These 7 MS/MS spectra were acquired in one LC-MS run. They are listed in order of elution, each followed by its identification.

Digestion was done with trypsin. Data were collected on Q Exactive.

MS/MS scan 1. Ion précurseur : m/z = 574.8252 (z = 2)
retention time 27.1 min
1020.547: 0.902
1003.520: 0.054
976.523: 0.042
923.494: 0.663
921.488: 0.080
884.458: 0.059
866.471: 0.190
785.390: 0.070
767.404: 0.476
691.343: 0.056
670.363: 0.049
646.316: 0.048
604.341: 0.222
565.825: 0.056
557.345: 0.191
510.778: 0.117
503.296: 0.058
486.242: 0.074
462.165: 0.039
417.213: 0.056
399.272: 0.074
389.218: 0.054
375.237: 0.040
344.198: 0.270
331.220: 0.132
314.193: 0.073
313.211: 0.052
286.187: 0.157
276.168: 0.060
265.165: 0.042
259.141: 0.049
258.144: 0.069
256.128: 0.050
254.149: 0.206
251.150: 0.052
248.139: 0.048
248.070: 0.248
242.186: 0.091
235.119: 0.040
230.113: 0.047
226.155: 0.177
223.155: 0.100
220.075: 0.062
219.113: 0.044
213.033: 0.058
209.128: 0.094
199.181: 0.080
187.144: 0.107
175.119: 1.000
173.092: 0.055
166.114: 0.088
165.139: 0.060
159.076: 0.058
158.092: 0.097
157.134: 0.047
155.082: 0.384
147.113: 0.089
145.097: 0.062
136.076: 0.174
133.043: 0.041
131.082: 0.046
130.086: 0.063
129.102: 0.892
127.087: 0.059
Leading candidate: KPGVYTQVTR
Assignment confidence: 0.99
Alternative assignments: none found
Fragment annotation:
- y1+, 175.12
- y2+, 276.17
- y3+, 375.24
- y4+, 503.30
- y5+, 604.34
- y6+, 767.40
- y7+, 866.47
- y8+, 923.49
- y9+, 1020.55
- y9++, 510.78
- b2+, 226.16
- y1-NH3+, 158.09
- y2-NH3+, 259.14
- y9-NH3+, 1003.52
- b2-NH3+, 209.13
- b3-H2O+, 265.17
- precursor-H2O++, 565.83
- PG-CO internal, 127.09
- PG internal, 155.08
- TQ internal, 230.11
- PGV internal, 254.15
- PGVY internal, 417.21
- PGVYTQ internal, 646.32
- immonium Y, 136.08

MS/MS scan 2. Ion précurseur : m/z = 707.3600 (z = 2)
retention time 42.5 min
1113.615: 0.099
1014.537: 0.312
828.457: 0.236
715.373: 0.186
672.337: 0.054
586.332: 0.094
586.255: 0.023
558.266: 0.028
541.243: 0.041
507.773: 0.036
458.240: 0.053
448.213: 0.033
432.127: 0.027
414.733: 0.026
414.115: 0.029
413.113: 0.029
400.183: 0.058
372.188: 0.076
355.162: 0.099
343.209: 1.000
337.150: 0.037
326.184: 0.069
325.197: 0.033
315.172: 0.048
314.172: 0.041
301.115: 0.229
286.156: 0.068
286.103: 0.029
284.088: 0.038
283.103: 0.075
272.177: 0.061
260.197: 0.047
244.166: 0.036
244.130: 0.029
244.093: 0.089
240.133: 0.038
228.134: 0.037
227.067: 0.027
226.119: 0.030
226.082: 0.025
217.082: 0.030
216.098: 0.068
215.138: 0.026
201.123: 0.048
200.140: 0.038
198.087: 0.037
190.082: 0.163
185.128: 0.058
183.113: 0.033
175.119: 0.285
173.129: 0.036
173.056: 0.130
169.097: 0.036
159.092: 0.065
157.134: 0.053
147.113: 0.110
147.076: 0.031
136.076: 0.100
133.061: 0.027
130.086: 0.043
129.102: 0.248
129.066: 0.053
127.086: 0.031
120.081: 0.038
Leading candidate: GDQVWIEKDPAR
Assignment confidence: 0.99
Alternative assignments: none found
Fragment annotation:
- y1+, 175.12
- y3+, 343.21
- y4+, 458.24
- y5+, 586.33
- y6+, 715.37
- y7+, 828.46
- y7++, 414.73
- y8+, 1014.54
- y8++, 507.77
- y9+, 1113.62
- b2+, 173.06
- b3+, 301.12
- b4+, 400.18
- y3-H2O+, 325.20
- y3-NH3+, 326.18
- b3-H2O+, 283.10
- b3-NH3+, 284.09
- a4+, 372.19
- PA internal, 169.10
- QV-CO internal, 200.14
- DQ-CO internal, 216.10
- QV internal, 228.13
- DQ internal, 244.09
- KD internal, 244.13
- VW internal, 286.16
- immonium W, 159.09

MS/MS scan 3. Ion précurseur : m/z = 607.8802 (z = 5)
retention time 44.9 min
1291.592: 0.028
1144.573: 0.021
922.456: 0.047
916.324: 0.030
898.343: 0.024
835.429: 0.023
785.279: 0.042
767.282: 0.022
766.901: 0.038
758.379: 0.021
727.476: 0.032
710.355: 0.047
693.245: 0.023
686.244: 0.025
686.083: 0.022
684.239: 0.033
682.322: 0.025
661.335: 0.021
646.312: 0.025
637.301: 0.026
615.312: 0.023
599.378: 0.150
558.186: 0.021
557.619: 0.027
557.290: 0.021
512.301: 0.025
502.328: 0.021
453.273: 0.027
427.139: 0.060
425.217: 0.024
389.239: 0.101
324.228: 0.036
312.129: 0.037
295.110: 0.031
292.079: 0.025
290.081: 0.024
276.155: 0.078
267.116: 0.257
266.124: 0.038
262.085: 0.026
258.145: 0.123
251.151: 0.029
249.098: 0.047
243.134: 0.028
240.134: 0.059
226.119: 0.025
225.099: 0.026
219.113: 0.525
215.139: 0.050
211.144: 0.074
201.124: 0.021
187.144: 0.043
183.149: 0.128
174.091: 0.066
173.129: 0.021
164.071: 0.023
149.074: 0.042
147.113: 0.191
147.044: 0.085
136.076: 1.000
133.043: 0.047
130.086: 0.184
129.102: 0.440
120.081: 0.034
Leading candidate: YMC(+57.02)EHQETISSHLKEC(+57.02)C(+57.02)DKPILEK
Assignment confidence: 0.99
Alternative assignments: none found
Fragment annotation:
- y1+, 147.11
- y2+, 276.16
- y3+, 389.24
- y4+, 502.33
- y5+, 599.38
- y6+, 727.48
- y10+, 1291.59
- y10++, 646.31
- y11++, 710.36
- y12++, 766.90
- y13++, 835.43
- y13+++, 557.29
- y15++, 922.46
- y15+++, 615.31
- b2+, 295.11
- y1-H2O+, 129.10
- y1-NH3+, 130.09
- y2-H2O+, 258.15
- y10-H2O++, 637.30
- y12-NH3++, 758.38
- a2+, 267.12
- a3+, 427.14
- IS-CO internal, 173.13
- PI-CO internal, 183.15
- TI-CO internal, 187.14
- IS internal, 201.12
- PI internal, 211.14
- TI internal, 215.14
- SH internal, 225.10
- LE internal, 243.13
- HL internal, 251.15
- C(+57.02)E-CO internal, 262.09
- HQ internal, 266.12
- C(+57.02)E internal, 290.08
- MC(+57.02) internal, 292.08
- SSH internal, 312.13
- PIL internal, 324.23
- ISSH internal, 425.22
- PILE internal, 453.27
- immonium C(cam), 133.04
- immonium Y, 136.08
- y13+++ M+1, 557.62

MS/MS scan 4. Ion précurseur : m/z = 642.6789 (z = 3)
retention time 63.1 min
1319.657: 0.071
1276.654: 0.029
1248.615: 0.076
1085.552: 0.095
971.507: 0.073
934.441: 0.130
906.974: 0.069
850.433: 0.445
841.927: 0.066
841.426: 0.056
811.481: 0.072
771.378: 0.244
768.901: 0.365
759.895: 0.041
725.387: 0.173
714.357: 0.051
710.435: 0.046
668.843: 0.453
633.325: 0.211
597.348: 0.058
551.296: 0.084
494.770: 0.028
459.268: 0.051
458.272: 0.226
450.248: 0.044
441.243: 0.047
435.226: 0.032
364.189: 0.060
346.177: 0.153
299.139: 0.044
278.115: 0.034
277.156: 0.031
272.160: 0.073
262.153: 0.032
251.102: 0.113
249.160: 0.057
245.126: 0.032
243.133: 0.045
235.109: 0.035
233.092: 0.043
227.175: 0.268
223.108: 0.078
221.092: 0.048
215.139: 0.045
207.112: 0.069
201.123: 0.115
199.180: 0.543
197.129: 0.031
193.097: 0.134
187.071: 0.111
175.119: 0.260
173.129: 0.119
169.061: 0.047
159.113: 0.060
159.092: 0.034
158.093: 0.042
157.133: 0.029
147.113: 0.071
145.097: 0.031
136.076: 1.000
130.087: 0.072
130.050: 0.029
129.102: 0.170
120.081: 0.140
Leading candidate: ILYSIAYNC(+57.02)TLRPVSR
Assignment confidence: 0.99
Alternative assignments: none found
Fragment annotation:
- y1+, 175.12
- y2+, 262.15
- y4+, 458.27
- y8++, 494.77
- y10++, 633.33
- y11++, 668.84
- y12++, 725.39
- y13++, 768.90
- y14++, 850.43
- y15++, 906.97
- b2+, 227.18
- y1-NH3+, 158.09
- y2-NH3+, 245.13
- y4-NH3+, 441.24
- y5-NH3+, 597.35
- y6-NH3+, 710.44
- y7-NH3+, 811.48
- y8-NH3+, 971.51
- y9-NH3+, 1085.55
- y10-NH3+, 1248.62
- y11-NH3+, 1319.66
- y13-H2O++, 759.90
- y14-H2O++, 841.43
- y14-NH3++, 841.93
- a2+, 199.18
- SI-CO internal, 173.13
- PV internal, 197.13
- SI internal, 201.12
- AY-CO internal, 207.11
- TL internal, 215.14
- YS-CO internal, 223.11
- YS-H2O internal, 233.09
- AY internal, 235.11
- LY-CO internal, 249.16
- YS internal, 251.10
- SIA internal, 272.16
- LY internal, 277.16
- YN internal, 278.12
- LYS-H2O internal, 346.18
- LYS internal, 364.19
- YSIA internal, 435.23
- immonium Y, 136.08

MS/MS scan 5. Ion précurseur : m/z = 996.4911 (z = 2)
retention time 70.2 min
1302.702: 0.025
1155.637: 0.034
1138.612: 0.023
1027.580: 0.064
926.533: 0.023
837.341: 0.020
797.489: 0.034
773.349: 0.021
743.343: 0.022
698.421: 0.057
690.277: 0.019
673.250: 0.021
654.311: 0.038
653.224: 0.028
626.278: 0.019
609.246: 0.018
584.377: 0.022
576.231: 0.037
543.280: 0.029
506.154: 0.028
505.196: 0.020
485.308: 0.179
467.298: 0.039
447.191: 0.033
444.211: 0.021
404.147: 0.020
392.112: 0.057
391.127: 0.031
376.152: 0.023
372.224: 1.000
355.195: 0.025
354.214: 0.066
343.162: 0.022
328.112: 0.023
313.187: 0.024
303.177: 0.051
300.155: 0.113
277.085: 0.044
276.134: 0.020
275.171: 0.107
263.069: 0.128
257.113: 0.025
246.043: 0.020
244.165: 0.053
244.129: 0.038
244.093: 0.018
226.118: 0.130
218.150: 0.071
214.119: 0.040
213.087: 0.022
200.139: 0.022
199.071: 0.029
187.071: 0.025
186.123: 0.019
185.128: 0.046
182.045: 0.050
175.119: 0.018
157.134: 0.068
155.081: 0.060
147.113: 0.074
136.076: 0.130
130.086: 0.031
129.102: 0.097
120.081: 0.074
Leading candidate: ALDM(+15.99)ENFQTEVNVLPGAK
Assignment confidence: 0.99
Alternative assignments: none found
Fragment annotation:
- y1+, 147.11
- y2+, 218.15
- y3+, 275.17
- y4+, 372.22
- y5+, 485.31
- y6+, 584.38
- y7+, 698.42
- y8+, 797.49
- y9+, 926.53
- y10+, 1027.58
- y11+, 1155.64
- y12+, 1302.70
- b2+, 185.13
- b3+, 300.16
- b4+, 447.19
- b5+, 576.23
- b6+, 690.28
- b7+, 837.34
- y1-H2O+, 129.10
- y1-NH3+, 130.09
- y2-H2O+, 200.14
- y4-H2O+, 354.21
- y4-NH3+, 355.20
- y11-NH3+, 1138.61
- b6-CH4SO+, 626.28
- b6-NH3+, 673.25
- b7-CH4SO+, 773.35
- a2+, 157.13
- PG internal, 155.08
- VN-CO internal, 186.12
- VN internal, 214.12
- PGA internal, 226.12
- EN internal, 244.09
- DM(+15.99) internal, 263.07
- FQ internal, 276.13
- M(+15.99)E internal, 277.09
- VNV internal, 313.19
- EVN internal, 343.16
- LDM(+15.99) internal, 376.15
- M(+15.99)EN internal, 391.13
- DM(+15.99)E internal, 392.11
- TEVN internal, 444.21
- LDM(+15.99)E internal, 505.20
- DM(+15.99)EN internal, 506.15
- immonium F, 120.08

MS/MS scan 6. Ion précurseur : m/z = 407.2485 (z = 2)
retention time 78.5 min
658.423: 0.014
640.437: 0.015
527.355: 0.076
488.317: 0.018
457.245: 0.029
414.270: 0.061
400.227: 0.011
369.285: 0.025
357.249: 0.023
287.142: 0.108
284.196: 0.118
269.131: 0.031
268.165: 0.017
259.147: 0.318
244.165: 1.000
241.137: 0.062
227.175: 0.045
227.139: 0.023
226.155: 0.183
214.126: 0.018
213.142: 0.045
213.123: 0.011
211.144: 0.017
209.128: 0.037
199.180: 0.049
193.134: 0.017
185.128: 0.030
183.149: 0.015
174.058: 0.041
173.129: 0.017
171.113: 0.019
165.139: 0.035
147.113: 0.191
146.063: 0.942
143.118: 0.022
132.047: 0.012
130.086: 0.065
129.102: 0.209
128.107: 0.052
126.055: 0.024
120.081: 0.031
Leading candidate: (+42.01)-MLLLGPK
Assignment confidence: 0.90
Alternative assignments: (+42.01)-MLLGLPK (0.10)
These differ by one swap of neighbours.
Fragment annotation under the best match:
- y1+, 147.11
- y2+, 244.17
- y4+, 414.27
- y5+, 527.36
- y6+, 640.44
- b1+, 174.06
- b2+, 287.14
- b3+, 400.23
- y1-H2O+, 129.10
- y1-NH3+, 130.09
- y2-H2O+, 226.16
- y2-NH3+, 227.14
- b2-H2O+, 269.13
- a1+, 146.06
- a2+, 259.15
- LG-CO internal, 143.12
- LG internal, 171.11
- LL-CO internal, 199.18
- LL internal, 227.18
- LGP internal, 268.17
- LLG internal, 284.20

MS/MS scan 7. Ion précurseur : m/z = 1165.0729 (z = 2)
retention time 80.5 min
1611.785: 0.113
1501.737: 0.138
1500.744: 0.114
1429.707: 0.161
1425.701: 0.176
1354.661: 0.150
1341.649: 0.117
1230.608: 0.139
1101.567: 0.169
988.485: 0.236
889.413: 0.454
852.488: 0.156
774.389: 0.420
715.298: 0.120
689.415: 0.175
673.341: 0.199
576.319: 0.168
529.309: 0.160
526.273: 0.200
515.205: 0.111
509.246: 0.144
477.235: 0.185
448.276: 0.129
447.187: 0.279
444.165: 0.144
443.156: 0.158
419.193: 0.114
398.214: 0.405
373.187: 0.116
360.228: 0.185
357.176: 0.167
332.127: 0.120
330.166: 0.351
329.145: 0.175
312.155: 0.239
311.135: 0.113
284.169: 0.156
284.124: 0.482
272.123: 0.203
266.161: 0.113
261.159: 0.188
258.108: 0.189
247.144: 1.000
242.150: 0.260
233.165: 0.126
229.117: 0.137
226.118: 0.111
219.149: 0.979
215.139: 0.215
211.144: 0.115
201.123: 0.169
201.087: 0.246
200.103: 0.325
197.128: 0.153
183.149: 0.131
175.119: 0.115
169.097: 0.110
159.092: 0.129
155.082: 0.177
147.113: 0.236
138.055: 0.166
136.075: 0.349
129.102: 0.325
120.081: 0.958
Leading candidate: LPGEYSASVAGEGC(+57.02)VYLQTSLK
Assignment confidence: 0.90
Alternative assignments: none found
Fragment annotation:
- y1+, 147.11
- y4+, 448.28
- y6+, 689.42
- y7+, 852.49
- y12+, 1354.66
- y13+, 1425.70
- y15+, 1611.79
- b2+, 211.14
- y1-H2O+, 129.10
- a2+, 183.15
- immonium Y, 136.08